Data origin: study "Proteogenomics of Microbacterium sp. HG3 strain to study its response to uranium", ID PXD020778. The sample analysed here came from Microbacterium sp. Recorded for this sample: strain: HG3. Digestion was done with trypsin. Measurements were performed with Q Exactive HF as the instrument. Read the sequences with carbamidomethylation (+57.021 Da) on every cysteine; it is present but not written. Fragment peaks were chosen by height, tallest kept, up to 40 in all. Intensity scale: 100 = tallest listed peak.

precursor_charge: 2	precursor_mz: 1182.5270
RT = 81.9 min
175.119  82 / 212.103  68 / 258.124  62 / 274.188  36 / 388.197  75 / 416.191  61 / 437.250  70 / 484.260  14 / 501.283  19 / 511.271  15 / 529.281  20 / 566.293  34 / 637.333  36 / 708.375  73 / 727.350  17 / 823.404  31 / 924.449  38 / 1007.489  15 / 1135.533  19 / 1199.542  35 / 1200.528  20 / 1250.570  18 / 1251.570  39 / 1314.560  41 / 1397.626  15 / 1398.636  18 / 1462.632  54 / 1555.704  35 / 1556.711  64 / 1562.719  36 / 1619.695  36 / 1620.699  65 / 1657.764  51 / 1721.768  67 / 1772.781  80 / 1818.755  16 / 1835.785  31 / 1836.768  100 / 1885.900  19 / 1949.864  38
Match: GTAWLDTGTFDQM[+15.9949]TDAAEYVR (prob. 0.99)
PTMs: oxidation on M13
Elemental formula: C102H150N26O37S
Mass error: +0.8 ppm
Intensity explained: 66%
Neutral mass: 2363.039 Da
Fragment annotation: 175.119 y1 | 212.103 b3-18 | 258.124 internal-AW | 274.188 y2 | 388.197 a4 | 416.191 b4 | 437.250 y3 | 501.283 a5 | 511.271 b5-18 | 529.281 b5 | 566.293 y4 | 637.333 y5 | 708.375 y6 | 727.350 b7-18 | 823.404 y7 | 924.449 y8 | 1007.489 y9-64 | 1199.542 y10 | 1250.570 y11-64 | 1314.560 y11 | 1555.704 y14-64 | 1556.711 y14-64 isotope | 1619.695 y14 | 1620.699 y14 isotope | 1818.755 y16-17 | 1835.785 y16